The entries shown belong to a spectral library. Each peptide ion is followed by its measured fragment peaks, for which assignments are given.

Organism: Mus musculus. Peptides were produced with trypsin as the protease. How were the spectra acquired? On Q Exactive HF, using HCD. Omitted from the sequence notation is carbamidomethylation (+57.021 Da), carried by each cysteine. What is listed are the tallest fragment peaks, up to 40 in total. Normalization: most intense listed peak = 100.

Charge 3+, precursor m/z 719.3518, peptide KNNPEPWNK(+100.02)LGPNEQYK
	835.391 [100%] = y7
	184.096 [80%]
	129.102 [39%] = y1-H2O
	185.165 [39%]
	120.081 [36%]
	217.021 [30%]
	948.478 [29%] = y8
	583.282 [28%] = b5
	778.371 [28%] = y6
	997.484 [27%]
	213.160 [26%]
	136.076 [23%] = Y immonium
	168.102 [20%]
	398.177 [19%]
	147.112 [19%] = y1
	604.788 [18%] = b9++
	227.102 [17%] = PE internal
	626.293 [16%] = PWNK(+100.02) internal
	389.687 [15%] = y6++
	284.136 [14%] = PW internal
	212.102 [14%] = NP internal
	130.065 [14%]
	233.164 [14%]
	566.259 [13%] = b5-NH3
	310.174 [13%] = y2
	340.159 [12%] = b3-NH3
	343.160 [12%] = NK(+100.02) internal
	159.091 [12%] = W immonium
	438.235 [12%] = y3
	110.071 [11%]
	175.118 [11%]
	567.271 [11%] = y4
	357.186 [11%] = b3
	965.417 [11%]
	256.144 [11%] = PW-CO internal
	415.204 [11%]
	130.086 [10%] = y1-NH3
	341.146 [10%] = NPE internal
	964.422 [10%]
	681.318 [10%] = y5
ID confidence: secure

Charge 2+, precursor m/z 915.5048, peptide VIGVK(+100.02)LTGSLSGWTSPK
	184.097 [100%]
	140.144 [85%]
	185.165 [66%] = a2
	133.086 [65%]
	270.181 [62%] = b3
	385.208 [51%] = GVK(+100.02) internal
	1120.560 [46%] = y11
	213.160 [41%] = b2
	217.013 [37%]
	1019.517 [36%] = y10
	129.102 [35%] = y1-H2O
	1233.653 [34%] = y12
	244.165 [30%] = y2
	341.255 [29%] = a4
	331.196 [24%] = y3
	498.293 [21%] = IGVK(+100.02) internal
	201.123 [20%] = SL internal
	1234.636 [19%]
	288.289 [18%]
	762.375 [18%] = y7
	432.245 [17%] = y4
	675.346 [14%] = y6
	177.113 [14%]
	120.081 [14%]
	314.209 [14%] = K(+100.02)L-CO internal
	136.076 [13%]
	1461.755 [12%] = y13
	342.203 [12%] = K(+100.02)L internal
	328.188 [10%] = VK(+100.02) internal
	597.361 [10%] = b5
	147.113 [8%] = y1
	875.453 [8%] = y8
	110.072 [8%]
	131.071 [8%]
	962.501 [8%] = y9
	216.987 [8%]
	441.269 [7%] = VK(+100.02)L internal
	367.200 [7%]
	226.155 [7%] = y2-H2O
	369.251 [7%] = b4
ID confidence: secure

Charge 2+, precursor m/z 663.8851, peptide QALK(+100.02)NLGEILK
	184.097 [100%]
	133.086 [97%]
	175.119 [77%]
	277.216 [72%]
	147.113 [65%] = y1
	129.102 [63%] = y1-H2O
	260.197 [48%] = y2
	786.471 [47%] = y7
	120.081 [46%]
	559.345 [37%] = y5
	110.072 [35%]
	130.086 [35%] = y1-NH3
	562.278 [33%]
	177.112 [32%]
	172.108 [30%] = a2
	233.189 [28%]
	216.314 [27%]
	654.887 [27%]
	200.103 [26%] = b2
	136.076 [25%]
	936.476 [24%] = b8-H2O
	165.091 [23%]
	155.082 [22%]
	503.264 [20%]
	313.186 [20%] = b3
	182.092 [19%] = b2-H2O
	672.433 [18%] = y6
	553.774 [17%]
	553.274 [17%]
	373.280 [17%] = y3
	414.196 [17%] = NLGE internal
	604.879 [16%]
	1014.581 [16%] = y8
	512.271 [15%]
	300.154 [15%] = LGE internal
	183.113 [14%]
	101.071 [14%] = a1
	121.065 [12%]
	343.162 [12%]
	201.123 [11%]
ID confidence: secure

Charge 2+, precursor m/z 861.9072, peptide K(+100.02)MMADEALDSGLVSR
	284.160 [100%]
	184.097 [65%]
	360.159 [45%] = b2
	618.358 [31%] = y6
	491.199 [23%] = b3
	1363.655 [20%] = y13
	1232.611 [18%] = y12
	332.164 [17%] = a2
	917.505 [16%] = y9
	1161.575 [15%] = y11
	201.124 [14%] = a1
	733.387 [12%] = y7
	846.467 [12%] = y8
	1046.551 [11%] = y10
	262.151 [11%] = y2
	175.119 [8%] = y1
	342.149 [8%] = b2-H2O
	531.324 [6%] = y5
	361.219 [5%] = y3
	266.150 [5%]
	120.081 [5%]
	473.188 [4%] = b3-H2O
	104.053 [4%] = M immonium
	304.697 [4%]
	1494.689 [3%] = y14
	211.108 [3%]
	316.114 [3%] = ADE internal
	129.102 [3%]
	183.113 [3%]
	1028.532 [3%] = y10-H2O
	1495.671 [3%]
	1163.567 [2%]
	167.117 [2%]
	204.135 [2%]
	318.111 [2%] = MAD internal
	474.299 [2%] = y4
	562.238 [2%] = b4
	228.135 [2%]
	544.227 [2%] = b4-H2O
	245.124 [2%] = y2-NH3
ID confidence: secure

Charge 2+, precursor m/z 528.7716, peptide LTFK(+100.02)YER
	120.081 [100%] = F immonium
	842.403 [92%] = y5
	467.225 [90%] = y3
	187.144 [85%] = a2
	184.097 [78%]
	175.119 [64%] = y1
	215.138 [54%] = b2
	695.334 [53%] = y4
	142.122 [52%]
	943.452 [47%] = y6
	152.107 [31%]
	129.102 [30%]
	221.128 [30%] = TF-CO internal
	216.675 [30%]
	742.387 [27%]
	110.072 [26%]
	197.128 [21%] = b2-H2O
	125.107 [19%]
	304.161 [18%] = y2
	595.317 [18%]
	169.133 [16%]
	136.076 [15%] = Y immonium
	147.113 [14%]
	421.707 [13%] = y5++
	376.186 [12%] = FK(+100.02) internal
	130.086 [11%]
	953.431 [8%]
	371.697 [8%]
	201.124 [7%]
	304.692 [7%]
	326.182 [7%]
	183.114 [7%]
	158.093 [7%] = y1-NH3
	450.198 [7%] = y3-NH3
	301.142 [7%]
	925.437 [6%] = y6-H2O
	249.124 [6%] = TF internal
	260.198 [6%]
	231.113 [6%] = TF-H2O internal
	312.155 [6%]
ID confidence: secure